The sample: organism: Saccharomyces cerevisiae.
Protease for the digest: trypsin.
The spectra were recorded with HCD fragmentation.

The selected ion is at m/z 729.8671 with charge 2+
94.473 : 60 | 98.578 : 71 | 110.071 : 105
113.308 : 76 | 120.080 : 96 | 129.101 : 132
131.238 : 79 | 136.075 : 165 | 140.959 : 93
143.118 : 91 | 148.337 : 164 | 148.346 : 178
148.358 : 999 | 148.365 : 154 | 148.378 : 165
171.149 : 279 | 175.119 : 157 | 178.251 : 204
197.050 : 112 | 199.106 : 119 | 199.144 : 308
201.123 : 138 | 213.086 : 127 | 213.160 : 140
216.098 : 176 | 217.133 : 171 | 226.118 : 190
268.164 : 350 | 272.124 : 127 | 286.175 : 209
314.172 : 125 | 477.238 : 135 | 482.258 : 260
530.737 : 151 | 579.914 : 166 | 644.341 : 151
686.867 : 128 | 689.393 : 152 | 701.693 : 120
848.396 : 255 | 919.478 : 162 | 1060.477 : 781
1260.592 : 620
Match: VVSLPDFYTFDR
Estimated confidence: 0.90
Mods: none; Calculated monoisotopic mass: 1457.7191 Da; Error: +0.4 ppm; Measured neutral mass: 1457.720 Da; Order not fixed by the main ion series: P5-D6, F7-D11
Labelled peaks: 175.119: y1 | 848.396: y6 | 1060.477: y8 | 530.737: y8^2+ | 1260.592: y10 | 199.144: b2 | 286.175: b3 | 268.164: b3-H2O | 171.149: a2 | 120.080: immonium F | 136.075: immonium Y